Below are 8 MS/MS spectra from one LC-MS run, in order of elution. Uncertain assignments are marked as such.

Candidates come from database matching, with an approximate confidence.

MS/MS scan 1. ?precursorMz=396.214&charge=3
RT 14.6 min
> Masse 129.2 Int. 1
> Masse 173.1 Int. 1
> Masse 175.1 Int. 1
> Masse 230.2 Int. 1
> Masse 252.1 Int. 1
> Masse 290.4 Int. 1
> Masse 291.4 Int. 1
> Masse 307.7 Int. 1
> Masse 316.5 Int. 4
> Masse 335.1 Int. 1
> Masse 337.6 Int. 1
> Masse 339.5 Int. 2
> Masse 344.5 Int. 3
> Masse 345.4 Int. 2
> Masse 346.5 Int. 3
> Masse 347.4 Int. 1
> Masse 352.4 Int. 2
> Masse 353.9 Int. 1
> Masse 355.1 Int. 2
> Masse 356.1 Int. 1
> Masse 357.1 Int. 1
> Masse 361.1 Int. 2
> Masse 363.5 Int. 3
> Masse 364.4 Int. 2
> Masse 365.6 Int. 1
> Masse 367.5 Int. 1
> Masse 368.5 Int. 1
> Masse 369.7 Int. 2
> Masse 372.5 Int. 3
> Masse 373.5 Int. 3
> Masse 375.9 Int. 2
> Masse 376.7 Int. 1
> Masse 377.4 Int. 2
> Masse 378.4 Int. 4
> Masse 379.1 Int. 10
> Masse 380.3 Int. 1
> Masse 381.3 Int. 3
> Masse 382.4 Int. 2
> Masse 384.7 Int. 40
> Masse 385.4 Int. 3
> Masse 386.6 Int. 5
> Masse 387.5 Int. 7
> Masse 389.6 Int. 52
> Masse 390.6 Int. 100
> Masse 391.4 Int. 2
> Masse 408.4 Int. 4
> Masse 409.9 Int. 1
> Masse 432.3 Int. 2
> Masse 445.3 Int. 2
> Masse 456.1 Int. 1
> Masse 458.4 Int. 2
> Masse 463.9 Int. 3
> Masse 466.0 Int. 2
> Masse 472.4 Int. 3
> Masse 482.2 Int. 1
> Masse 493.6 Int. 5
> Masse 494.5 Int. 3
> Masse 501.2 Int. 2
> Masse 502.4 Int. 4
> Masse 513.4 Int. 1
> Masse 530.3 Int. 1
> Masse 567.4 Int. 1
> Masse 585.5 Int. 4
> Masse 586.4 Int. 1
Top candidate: QDQKPGTSGLR (0.40); else PRTASTAETPR (0.10)
What each peak is (best match): 355.1 (b3-NH3) | 378.4 (b7(2+)) | 390.6 (precursor-H2O(3+)) | 408.4 (y8(2+))

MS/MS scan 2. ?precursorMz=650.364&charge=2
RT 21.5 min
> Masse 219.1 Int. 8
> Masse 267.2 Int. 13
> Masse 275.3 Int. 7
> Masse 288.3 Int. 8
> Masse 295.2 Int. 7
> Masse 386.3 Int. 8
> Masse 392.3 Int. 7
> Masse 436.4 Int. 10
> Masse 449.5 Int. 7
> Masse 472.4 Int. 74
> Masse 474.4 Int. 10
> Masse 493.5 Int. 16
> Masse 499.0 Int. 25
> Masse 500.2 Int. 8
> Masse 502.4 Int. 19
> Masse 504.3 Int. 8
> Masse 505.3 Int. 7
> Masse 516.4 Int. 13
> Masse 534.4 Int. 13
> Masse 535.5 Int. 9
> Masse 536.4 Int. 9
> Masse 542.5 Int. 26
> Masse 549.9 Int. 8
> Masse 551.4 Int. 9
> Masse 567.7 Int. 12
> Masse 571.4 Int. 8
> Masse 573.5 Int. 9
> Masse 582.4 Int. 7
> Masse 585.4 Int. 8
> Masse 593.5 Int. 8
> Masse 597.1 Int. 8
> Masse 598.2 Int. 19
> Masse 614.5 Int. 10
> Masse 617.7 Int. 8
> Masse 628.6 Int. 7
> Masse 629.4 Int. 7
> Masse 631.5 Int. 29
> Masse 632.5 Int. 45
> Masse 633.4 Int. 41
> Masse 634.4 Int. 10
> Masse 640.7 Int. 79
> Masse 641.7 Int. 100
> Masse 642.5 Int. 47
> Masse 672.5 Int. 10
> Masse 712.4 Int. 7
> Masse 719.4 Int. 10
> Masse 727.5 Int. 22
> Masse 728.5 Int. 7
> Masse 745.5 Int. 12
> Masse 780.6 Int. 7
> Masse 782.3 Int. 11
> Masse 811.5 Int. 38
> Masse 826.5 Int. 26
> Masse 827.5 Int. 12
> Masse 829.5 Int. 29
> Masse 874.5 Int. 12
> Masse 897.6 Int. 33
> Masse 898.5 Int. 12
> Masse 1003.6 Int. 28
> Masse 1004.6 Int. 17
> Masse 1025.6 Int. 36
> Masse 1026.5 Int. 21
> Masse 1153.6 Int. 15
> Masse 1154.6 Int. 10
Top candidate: RLQAEEVAQQK (0.90)
Chemical formula: C54H94N18O19; Matched intensity: 30%; Bonds covered: 6 of 10; Order taken from the database: R1-E5
What each peak is: 275.3 (y2) | 386.3 (y3-NH3) | 474.4 (y4) | 573.5 (y5) | 598.2 (b5) | 641.7 (precursor-H2O(2+)) | 727.5 (b6) | 728.5 (b6 M+1) | 826.5 (b7) | 827.5 (b7 M+1) | 897.6 (b8) | 898.5 (b8 M+1) | 1025.6 (b9) | 1026.5 (b9 M+1) | 1153.6 (b10) | 1154.6 (b10 M+1)

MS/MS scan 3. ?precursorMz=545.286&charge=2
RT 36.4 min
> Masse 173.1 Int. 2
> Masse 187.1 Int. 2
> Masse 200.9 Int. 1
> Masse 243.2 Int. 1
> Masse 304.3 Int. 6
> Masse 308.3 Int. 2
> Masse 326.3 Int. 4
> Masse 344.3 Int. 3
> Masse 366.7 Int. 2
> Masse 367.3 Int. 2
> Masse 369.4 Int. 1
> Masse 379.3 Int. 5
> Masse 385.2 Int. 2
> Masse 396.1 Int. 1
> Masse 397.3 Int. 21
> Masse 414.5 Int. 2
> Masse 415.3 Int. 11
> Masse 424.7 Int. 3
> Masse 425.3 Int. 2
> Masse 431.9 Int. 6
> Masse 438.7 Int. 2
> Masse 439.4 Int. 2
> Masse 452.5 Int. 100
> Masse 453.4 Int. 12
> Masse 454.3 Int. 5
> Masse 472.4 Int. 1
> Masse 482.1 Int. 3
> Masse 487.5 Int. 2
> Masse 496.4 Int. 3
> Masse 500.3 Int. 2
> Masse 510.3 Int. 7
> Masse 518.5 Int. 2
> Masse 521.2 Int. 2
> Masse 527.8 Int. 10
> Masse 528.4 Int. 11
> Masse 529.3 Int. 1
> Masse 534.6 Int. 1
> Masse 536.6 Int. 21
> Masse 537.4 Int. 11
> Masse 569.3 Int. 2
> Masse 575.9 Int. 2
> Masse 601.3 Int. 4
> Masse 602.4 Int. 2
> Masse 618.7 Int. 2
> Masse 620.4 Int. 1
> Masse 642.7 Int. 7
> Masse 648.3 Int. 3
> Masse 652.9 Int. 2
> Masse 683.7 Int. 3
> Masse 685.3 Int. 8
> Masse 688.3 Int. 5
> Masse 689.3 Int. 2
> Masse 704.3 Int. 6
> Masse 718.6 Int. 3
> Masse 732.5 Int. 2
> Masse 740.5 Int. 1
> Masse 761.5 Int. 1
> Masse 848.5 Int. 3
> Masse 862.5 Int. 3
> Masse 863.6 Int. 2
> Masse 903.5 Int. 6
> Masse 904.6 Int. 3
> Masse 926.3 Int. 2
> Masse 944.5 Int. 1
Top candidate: no reliable match

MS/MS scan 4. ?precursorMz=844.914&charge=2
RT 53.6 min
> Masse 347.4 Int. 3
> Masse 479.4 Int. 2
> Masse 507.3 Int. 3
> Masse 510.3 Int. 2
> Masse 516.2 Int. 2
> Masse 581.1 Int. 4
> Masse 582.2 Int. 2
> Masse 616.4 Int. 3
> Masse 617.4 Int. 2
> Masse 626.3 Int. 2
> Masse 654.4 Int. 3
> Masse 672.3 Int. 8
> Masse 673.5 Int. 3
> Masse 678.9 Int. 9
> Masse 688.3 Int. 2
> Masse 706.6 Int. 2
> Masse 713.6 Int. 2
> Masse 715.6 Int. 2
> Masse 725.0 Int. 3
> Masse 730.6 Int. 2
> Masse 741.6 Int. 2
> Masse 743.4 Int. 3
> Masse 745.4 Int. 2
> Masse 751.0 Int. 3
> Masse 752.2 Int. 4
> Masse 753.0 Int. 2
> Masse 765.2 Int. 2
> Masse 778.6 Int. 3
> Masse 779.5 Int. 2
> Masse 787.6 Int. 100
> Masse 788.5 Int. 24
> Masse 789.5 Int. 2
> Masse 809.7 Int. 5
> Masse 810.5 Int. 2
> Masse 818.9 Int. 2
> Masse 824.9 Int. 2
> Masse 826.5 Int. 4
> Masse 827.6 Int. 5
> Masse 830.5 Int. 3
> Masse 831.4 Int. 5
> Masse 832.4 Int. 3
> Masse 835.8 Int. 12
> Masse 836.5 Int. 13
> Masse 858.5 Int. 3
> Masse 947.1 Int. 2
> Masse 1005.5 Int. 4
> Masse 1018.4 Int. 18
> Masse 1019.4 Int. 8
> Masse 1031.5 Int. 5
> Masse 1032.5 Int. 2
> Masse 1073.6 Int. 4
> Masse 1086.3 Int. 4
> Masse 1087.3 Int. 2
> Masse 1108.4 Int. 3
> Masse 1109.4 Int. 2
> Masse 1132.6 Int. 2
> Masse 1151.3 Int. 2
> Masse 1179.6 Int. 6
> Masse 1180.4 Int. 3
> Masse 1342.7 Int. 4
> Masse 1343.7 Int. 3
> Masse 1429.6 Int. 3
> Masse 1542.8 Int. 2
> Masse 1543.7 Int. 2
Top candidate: DTRNELESYAYSLK (0.99)
Chemical formula: C73H113N19O27; Matched intensity: 47%; Bonds covered: 8 of 13; Order taken from the database: T2-E5, L6-E7, S8-Y9
What each peak is: 347.4 (y3) | 510.3 (y4) | 616.4 (b5) | 787.6 (y13(2+)) | 830.5 (a7) | 831.4 (y7) | 832.4 (y7 M+1) | 835.8 (precursor-H2O(2+)) | 858.5 (b7) | 1073.6 (y9) | 1108.4 (b9) | 1109.4 (b9 M+1) | 1179.6 (b10) | 1180.4 (b10 M+1) | 1342.7 (b11) | 1343.7 (b11 M+1) | 1429.6 (b12) | 1542.8 (b13) | 1543.7 (b13 M+1)

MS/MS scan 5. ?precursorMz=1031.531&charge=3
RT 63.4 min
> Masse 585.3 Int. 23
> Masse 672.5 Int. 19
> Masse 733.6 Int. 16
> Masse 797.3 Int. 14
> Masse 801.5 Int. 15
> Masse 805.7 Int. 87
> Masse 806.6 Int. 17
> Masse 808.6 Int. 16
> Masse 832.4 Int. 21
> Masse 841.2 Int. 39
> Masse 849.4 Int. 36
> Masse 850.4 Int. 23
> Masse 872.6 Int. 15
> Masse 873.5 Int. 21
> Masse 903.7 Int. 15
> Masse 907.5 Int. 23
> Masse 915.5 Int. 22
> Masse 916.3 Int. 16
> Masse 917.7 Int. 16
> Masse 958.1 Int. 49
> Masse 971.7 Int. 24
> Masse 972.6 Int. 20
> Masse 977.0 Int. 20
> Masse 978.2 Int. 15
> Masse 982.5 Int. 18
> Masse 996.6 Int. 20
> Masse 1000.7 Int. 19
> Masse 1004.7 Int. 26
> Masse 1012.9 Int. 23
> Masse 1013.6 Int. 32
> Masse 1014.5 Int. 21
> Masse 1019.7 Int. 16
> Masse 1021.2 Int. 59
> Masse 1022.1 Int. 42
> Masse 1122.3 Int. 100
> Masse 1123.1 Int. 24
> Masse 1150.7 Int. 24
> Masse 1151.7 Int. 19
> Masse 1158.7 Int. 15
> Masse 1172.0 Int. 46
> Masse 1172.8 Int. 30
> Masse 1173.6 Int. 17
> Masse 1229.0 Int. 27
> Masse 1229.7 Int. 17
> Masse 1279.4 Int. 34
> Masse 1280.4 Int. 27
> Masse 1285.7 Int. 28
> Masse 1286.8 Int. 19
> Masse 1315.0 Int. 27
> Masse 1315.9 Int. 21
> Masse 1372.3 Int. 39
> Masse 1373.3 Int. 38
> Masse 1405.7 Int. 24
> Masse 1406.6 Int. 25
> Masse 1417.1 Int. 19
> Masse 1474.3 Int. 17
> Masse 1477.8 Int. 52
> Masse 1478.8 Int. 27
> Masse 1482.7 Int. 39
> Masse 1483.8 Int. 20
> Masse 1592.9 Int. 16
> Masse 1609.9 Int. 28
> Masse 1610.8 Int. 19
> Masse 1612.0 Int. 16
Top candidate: YGKDATNVGDEGGFAPNILENKEGLELLK picked at isotope +1 (0.65); else YGKDATNVGDEGGFAPNILEN[+0.9840]KEGLELLK (0.15)
What each peak is (best match): 672.5 (y6) | 801.5 (y7) | 805.7 (y14(2+)) | 841.2 (y15(2+)) | 849.4 (b8) | 850.4 (b8 M+1) | 958.1 (y27(3+)) | 971.7 (y18(2+)) | 1021.2 (b10) | 1022.1 (b10 M+1) | 1122.3 (y21(2+)) | 1150.7 (b11) | 1151.7 (b11 M+1) | 1172.0 (y22(2+)) | 1229.0 (y23(2+)) | 1279.4 (y24(2+)) | 1285.7 (y11) | 1286.8 (y11 M+1) | 1315.0 (y25(2+)) | 1372.3 (y26(2+)) | 1417.1 (b27(2+)) | 1482.7 (b15) | 1483.8 (b15 M+1) | 1609.9 (y14) | 1610.8 (y14 M+1)

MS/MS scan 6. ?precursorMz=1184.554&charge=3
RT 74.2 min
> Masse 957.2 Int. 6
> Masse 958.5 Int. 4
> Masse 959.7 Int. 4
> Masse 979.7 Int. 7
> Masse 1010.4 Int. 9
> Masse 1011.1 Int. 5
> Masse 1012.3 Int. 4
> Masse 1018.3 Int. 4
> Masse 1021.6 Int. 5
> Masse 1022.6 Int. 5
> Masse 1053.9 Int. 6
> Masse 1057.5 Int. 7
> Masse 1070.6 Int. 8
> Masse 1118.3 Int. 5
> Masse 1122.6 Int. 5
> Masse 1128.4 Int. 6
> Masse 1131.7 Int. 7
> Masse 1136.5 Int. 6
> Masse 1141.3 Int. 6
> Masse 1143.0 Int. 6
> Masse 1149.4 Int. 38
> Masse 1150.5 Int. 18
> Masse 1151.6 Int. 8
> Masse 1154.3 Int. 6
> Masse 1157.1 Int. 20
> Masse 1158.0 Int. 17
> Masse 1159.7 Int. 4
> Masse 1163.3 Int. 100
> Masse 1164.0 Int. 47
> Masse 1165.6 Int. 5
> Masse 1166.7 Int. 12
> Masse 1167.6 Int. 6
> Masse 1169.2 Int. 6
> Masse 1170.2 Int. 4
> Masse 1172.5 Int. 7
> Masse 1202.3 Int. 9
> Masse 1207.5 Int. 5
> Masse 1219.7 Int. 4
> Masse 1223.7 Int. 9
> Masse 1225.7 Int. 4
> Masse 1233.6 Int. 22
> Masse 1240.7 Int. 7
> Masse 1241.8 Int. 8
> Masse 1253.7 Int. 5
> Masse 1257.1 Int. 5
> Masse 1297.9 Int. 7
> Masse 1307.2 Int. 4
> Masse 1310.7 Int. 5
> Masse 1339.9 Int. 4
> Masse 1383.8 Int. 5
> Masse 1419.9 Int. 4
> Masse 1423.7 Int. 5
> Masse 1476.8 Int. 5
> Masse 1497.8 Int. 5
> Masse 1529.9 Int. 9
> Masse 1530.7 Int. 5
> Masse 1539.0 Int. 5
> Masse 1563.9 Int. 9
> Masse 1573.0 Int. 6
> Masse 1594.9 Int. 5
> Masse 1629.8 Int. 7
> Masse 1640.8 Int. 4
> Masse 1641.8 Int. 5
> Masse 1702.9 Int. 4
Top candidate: FRC[+57.0215]PEALFQ[+0.9840]PSFLGMESC[+57.0215]GIHETTFNSIM[+15.9949]K (0.40); else FRC[+57.0215]PEALFQPSFLGMESC[+57.0215]GIHETTFN[+0.9840]SIM[+15.9949]K (0.05)
What each peak is (best match): 1021.6 (b8) | 1223.7 (y10) | 1233.6 (b21(2+)) | 1529.9 (b26(2+)) | 1594.9 (b13) | 1640.8 (y14) | 1641.8 (y14 M+1)

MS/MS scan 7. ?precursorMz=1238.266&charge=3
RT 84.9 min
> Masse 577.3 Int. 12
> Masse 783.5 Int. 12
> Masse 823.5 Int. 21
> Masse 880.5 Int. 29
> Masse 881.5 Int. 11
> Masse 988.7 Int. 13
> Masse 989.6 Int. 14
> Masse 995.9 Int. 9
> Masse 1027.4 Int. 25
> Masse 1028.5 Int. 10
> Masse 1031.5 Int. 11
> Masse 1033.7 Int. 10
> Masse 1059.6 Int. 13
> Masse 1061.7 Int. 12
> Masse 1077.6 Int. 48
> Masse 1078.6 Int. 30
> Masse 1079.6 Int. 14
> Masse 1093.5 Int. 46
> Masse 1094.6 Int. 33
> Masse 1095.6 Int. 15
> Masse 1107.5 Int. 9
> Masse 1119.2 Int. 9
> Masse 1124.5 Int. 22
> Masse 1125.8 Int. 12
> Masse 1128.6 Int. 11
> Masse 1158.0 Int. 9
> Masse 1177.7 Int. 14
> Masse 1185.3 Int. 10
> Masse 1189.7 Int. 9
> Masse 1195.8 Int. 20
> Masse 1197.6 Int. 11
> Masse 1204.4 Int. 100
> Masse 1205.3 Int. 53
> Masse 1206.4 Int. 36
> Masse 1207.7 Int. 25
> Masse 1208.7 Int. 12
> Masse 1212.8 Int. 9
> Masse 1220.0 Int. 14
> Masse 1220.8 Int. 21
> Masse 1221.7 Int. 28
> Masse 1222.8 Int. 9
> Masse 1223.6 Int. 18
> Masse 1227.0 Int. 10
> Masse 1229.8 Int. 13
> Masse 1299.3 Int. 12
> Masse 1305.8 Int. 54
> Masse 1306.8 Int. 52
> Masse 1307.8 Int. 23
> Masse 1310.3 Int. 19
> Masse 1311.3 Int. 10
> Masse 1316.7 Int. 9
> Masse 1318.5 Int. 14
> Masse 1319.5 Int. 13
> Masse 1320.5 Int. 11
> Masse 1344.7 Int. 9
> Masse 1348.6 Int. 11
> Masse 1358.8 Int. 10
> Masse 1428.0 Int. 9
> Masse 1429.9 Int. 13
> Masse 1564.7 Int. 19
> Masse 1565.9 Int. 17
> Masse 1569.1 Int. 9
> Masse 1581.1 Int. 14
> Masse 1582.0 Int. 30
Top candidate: KIGYNPDTVAFVPISGWN[+0.9840]GDNM[+15.9949]LEPSANMPWFK (0.55); else KIGYNPDTVAFVPISGWNGDN[+0.9840]M[+15.9949]LEPSANMPWFK (0.15); else KIGYN[+0.9840]PDTVAFVPISGWNGDNM[+15.9949]LEPSANMPWFK (0.05); else KIGYNPDTVAFVPISGWNGDNM[+15.9949]LEPSAN[+0.9840]MPWFK (0.05)
What each peak is (best match): 577.3 (y4) | 988.7 (b9) | 1027.4 (y17(2+)) | 1059.6 (b10) | 1077.6 (y9) | 1078.6 (y9 M+1) | 1124.5 (b21(2+)) | 1197.6 (b22(2+)) | 1204.4 (y21(2+)) | 1305.8 (b12) | 1306.8 (b12 M+1) | 1569.1 (b29(2+) or y28(2+))

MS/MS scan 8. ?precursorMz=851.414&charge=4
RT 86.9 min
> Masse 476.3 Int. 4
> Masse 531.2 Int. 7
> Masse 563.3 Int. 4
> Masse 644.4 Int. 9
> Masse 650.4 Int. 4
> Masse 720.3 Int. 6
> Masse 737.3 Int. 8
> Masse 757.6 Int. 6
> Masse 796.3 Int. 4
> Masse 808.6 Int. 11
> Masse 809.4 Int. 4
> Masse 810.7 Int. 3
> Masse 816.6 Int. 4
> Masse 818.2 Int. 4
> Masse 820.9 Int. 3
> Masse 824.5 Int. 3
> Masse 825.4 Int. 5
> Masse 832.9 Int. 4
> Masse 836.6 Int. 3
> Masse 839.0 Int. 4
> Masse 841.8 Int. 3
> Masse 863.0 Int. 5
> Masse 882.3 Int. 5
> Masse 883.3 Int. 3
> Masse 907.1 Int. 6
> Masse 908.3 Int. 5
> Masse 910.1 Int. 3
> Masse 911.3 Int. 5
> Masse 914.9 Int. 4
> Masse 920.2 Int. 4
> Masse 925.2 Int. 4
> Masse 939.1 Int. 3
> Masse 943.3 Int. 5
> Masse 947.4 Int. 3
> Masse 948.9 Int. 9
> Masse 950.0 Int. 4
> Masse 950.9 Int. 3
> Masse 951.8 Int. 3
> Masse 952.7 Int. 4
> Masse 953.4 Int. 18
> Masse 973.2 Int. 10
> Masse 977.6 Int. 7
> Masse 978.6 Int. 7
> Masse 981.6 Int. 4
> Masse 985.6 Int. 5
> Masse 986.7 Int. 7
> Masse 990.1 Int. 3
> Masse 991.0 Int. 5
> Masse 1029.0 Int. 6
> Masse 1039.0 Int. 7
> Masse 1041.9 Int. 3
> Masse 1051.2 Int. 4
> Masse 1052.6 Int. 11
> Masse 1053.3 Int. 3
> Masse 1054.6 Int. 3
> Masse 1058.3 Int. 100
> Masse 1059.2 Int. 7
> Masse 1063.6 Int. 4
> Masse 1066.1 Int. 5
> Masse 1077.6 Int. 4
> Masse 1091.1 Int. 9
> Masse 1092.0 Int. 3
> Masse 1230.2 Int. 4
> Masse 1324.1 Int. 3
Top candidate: MVSDINN[+0.9840]GWQHLEQAEKGYEEWLLNEIR (0.40); else MVSDINNGWQHLEQAEKGYEEWLLNEIR picked at isotope +1 (0.20); else MVSDIN[+0.9840]NGWQHLEQAEKGYEEWLLNEIR (0.05); else MVSDINNGWQ[+0.9840]HLEQAEKGYEEWLLNEIR (0.05)
What each peak is (best match): 531.2 (y4) | 644.4 (y5) | 757.6 (y6) | 863.0 (b15(2+)) | 953.4 (y23(3+)) | 1054.6 (y8-H2O) | 1058.3 (y26(3+))

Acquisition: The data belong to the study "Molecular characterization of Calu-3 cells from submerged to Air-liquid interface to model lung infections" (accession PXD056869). The biological source of the sample is Homo sapiens. Conditions of this sample: strain: Calu-3; material: lung epithelial cells. The enzyme used for digestion was trypsin. The measurements used LTQ Orbitrap Velos as the mass spectrometer and CID for fragmentation. Low-resolution MS/MS; allow 0.5 m/z on fragment masses.